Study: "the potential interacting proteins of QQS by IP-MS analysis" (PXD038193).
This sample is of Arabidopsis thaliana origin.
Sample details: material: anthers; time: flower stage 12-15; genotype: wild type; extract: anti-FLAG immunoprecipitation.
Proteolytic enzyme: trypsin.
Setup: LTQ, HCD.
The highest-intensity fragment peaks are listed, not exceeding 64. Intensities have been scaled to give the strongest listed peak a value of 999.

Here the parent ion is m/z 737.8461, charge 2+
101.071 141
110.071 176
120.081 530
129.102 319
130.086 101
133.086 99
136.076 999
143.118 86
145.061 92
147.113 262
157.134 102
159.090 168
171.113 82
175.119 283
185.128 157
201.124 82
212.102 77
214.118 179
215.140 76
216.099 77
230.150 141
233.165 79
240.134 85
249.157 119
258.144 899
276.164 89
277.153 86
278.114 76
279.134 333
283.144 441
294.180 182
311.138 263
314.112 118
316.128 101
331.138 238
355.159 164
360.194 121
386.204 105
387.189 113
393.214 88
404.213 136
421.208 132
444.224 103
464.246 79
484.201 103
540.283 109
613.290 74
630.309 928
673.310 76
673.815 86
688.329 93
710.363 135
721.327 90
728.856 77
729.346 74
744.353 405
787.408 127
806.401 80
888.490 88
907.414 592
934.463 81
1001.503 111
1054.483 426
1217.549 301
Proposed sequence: SGIYFYNPEQEK (prob. 99%)
Formula: C68H95N15O22
Error: +0.0 ppm
Intensity explained: 66%
Cleavages seen: 8 of 11
Stretches of unproven order: S1-G2, P8-E9, Q10-E11
Peak annotations: 101.071 is Imm-Q, 120.081 is Imm-F, 129.102 is y1-H2O, 130.086 is y1-NH3, 136.076 is Imm-Y, 143.118 is internal GI-CO, 145.061 is b2, 147.113 is y1, 171.113 is internal GI, 212.102 is internal NP, 230.150 is a3, 240.134 is b3-H2O, 258.144 is b3, 277.153 is internal IY, 278.114 is internal YN, 283.144 is internal YF-CO, 311.138 is internal YF, 355.159 is internal PEQ, 386.204 is y3-H2O, 387.189 is y3-NH3, 393.214 is a4, 404.213 is y3, 421.208 is b4, 484.201 is internal PEQE, 630.309 is y5, 744.353 is y6, 907.414 is y7, 1054.483 is y8, 1217.549 is y9
Looks chimeric with: GGVIM[+15.9949]DVVNAEQAR, charge 2, m/z 737.86; its peaks: 175.119 is y1, 214.118 is b3, 688.329 is b7, 787.408 is y7, 1001.503 is y9